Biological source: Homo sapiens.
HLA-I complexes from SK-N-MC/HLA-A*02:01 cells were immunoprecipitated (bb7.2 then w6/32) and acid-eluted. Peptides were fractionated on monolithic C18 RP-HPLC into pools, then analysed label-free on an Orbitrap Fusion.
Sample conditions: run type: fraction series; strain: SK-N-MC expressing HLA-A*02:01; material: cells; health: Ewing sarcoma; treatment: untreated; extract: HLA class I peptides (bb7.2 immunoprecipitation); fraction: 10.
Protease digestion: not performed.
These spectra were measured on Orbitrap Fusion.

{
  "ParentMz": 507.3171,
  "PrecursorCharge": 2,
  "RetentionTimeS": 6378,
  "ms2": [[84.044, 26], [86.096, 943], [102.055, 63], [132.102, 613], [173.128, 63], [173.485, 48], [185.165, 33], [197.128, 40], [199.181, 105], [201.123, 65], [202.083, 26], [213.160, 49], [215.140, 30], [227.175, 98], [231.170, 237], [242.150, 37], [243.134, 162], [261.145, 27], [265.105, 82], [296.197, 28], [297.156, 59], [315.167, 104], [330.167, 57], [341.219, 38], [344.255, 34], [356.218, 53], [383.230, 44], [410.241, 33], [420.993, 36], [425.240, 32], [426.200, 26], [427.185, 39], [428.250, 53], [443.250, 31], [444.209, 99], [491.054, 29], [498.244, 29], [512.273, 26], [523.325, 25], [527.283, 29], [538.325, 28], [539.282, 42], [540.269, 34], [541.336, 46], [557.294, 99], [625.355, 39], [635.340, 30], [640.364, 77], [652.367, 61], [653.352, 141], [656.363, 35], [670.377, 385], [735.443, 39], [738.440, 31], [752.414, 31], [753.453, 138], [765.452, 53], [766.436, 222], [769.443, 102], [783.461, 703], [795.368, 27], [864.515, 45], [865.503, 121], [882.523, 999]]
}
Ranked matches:
1) ILNSLEIVL (almost certain)
Mods: none
Chemical formula: C47H84N10O14
Calculated mass: 1012.6168 Da
Mass error: +2.8 ppm
Matched intensity: 83%
Bonds covered: 7 of 8
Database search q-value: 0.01
Protein match: Small subunit processome component 20 homolog (UTP20, O75691)
Protein positions: 1097-1105
Residues the ladder does not order: none
Peak labels: 132.102: y1+ | 231.170: y2+ | 344.255: y3+ | 227.175: b2+ | 341.219: b3+ | 428.250: b4+ | 541.336: b5+ | 670.377: b6+ | 783.461: b7+ | 882.523: b8+ | 213.160: y2-H2O+ | 769.443: y7-H2O+ | 410.241: b4-H2O+ | 523.325: b5-H2O+ | 652.367: b6-H2O+ | 653.352: b6-NH3+ | 765.452: b7-H2O+ | 766.436: b7-NH3+ | 864.515: b8-H2O+ | 865.503: b8-NH3+ | 199.181: a2+ | 173.128: internal SL-CO | 201.123: internal SL | 202.083: internal NS | 215.140: internal LE-CO | 243.134: internal LE | 297.156: internal LNS-H2O | 315.167: internal LNS | 330.167: internal SLE | 356.218: internal LEI | 443.250: internal SLEI | 444.209: internal NSLE | 84.044: E-H2O immonium | 86.096: L/I immonium | 102.055: E immonium